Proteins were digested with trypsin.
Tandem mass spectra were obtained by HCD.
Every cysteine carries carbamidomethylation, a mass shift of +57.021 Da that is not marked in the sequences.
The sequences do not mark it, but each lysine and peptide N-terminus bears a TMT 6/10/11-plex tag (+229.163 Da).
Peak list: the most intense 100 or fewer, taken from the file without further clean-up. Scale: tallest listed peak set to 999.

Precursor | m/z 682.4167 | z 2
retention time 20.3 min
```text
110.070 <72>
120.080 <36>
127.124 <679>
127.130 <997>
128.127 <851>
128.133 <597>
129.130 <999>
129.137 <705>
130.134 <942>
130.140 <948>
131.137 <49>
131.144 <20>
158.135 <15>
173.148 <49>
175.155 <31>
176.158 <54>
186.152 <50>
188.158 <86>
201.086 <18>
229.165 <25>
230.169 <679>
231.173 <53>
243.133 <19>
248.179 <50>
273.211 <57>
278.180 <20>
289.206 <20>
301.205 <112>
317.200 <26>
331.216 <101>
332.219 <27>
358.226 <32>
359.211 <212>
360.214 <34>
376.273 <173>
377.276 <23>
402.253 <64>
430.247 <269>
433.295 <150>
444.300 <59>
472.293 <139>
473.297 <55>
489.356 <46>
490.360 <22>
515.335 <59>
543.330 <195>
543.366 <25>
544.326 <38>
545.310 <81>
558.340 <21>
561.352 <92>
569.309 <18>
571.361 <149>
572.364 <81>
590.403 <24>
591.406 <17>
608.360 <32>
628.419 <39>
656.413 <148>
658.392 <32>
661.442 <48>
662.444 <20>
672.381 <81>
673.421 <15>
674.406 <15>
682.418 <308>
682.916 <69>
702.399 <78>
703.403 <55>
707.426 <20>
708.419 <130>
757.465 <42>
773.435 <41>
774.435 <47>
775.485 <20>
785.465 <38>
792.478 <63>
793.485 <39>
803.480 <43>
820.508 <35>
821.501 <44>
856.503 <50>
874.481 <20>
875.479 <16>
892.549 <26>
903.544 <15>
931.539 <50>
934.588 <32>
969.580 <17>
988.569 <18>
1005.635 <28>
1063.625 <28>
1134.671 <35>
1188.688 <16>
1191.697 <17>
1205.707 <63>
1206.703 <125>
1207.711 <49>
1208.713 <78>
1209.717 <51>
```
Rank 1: AELLFQGK
Confidence in the match: 0.99
Modifications: only the fixed ones
Molecular formula: C58[13C]8H108N12[15N]2O16
Mass error: -6.5 ppm
Intensity explained: 77%
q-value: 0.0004
Order not shown by the fragments: none
Peaks accounted for: immonium F 120.08 | reporter ion 127.12 | reporter ion 127.13 | reporter ion 128.13 | reporter ion 128.13 | reporter ion 129.13 | reporter ion 129.14 | reporter ion 130.13 | reporter ion 130.14 | reporter ion 131.14 | reporter ion 131.14 | cleaved tag 230.17 | cleaved tag M+1 231.17 | a1 273.21 | b1 301.21 | y1 376.27 | y1 M+1 377.28 | a2 402.25 | b2 430.25 | y2 433.30 | a3 515.34 | b3 543.33 | y3-NH3 544.33 | y3 561.35 | a4 628.42 | b4 656.41 | precursor^2 682.42 | precursor^2 M+1 682.92 | y4 708.42 | a5 775.49 | b5-H2O 785.47 | b5 803.48 | y5 821.50 | a6 903.54 | b6 931.54 | y6 934.59 | b7 988.57 | y7 1063.63